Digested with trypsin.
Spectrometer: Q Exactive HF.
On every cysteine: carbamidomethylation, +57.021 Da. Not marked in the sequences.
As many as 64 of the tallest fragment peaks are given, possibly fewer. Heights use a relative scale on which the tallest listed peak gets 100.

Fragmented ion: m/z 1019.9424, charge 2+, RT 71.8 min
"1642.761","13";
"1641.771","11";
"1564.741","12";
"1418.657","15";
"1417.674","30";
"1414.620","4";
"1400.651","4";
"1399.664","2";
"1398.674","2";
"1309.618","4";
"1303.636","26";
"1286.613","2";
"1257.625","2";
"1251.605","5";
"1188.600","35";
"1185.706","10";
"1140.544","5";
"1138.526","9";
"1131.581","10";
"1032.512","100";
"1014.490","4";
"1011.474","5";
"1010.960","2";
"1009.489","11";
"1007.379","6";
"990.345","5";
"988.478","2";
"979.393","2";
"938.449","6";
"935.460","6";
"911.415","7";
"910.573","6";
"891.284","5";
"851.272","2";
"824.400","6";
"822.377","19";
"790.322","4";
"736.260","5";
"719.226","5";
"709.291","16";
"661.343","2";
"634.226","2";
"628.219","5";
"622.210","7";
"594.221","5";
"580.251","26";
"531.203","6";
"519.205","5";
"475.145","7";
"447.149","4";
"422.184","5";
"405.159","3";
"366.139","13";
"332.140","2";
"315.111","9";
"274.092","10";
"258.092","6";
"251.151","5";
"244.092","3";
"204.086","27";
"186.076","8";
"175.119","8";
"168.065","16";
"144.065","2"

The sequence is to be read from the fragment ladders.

The precursor has m/z 1019.9424 and charge 2+, which gives a neutral mass of 2037.870 Da.

Reading the y ions from the C-terminus, with water plus a proton (19.018) as the start:
y1 175.119: +156.101 = R
y3 422.184: +247.065 = perhaps C(+57.02) + S (order unknown)
y5 580.251: +158.067 = perhaps A + S, or G + T (order unknown)
y6 709.291: +129.040 = E
y7 822.377: +113.086 = L/I
y8 935.460: +113.083 = L/I
y9 1032.512: +97.052 = P
y10 1131.581: +99.069 = V
y11 1188.600: +57.019 = G
y12 1303.636: +115.036 = a gap consistent with D
y13 1417.674: +114.038 = N
y14 1564.741: +147.067 = F
Subtract the last y ion from the whole peptide (MH+): 474.14 = unidentified residues

b ladder, read from the N-terminal end, beginning with a proton (1.007):
b? 315.111: +314.104 = unidentified residues
b? 475.145: +160.034 = C(+57.02)
b? 622.210: +147.065 = F
b? 736.260: +114.050 = N
b? 851.272: +115.012 = a gap consistent with D
b? 1007.379: +156.107 = perhaps R, or G + V (order unknown)

These steps get as far as (314.104 Da)CFN(115.012 Da)GVPLLE(158.067 Da)(247.065 Da)R, leaving the gaps open. L is written for L/I.

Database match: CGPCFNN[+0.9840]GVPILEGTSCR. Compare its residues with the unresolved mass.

The gap of 314.104 is C[+57.0215]GP, calculated 314.105.
The gap of 115.012 is N[+0.9840], calculated 115.027.
The gap of 158.067 is GT, calculated 158.069.
The gap of 247.065 is SC[+57.0215], calculated 247.063.
The whole peptide comes to 2037.871 Da, against 2037.870 measured.

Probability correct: 99%
Peak assignments: 175.119 y1, 422.184 y3, 580.251 y5, 709.291 y6, 822.377 y7, 935.460 y8, 1032.512 y9, 1131.581 y10, 1188.600 y11, 1303.636 y12, 1417.674 y13, 1564.741 y14, 911.415 y16++, 315.111 b3, 475.145 b4, 622.210 b5, 736.260 b6, 851.272 b7, 1007.379 b9, 405.159 y3-NH3, 1014.490 y9-H2O, 1286.613 y12-NH3, 1399.664 y13-H2O, 1400.651 y13-NH3, 719.226 b6-NH3, 891.284 b8-NH3, 990.345 b9-NH3, 447.149 a4, 258.092 int(PC), 519.205 int(PCFN), 634.226 int(PCFNN[+0.9840])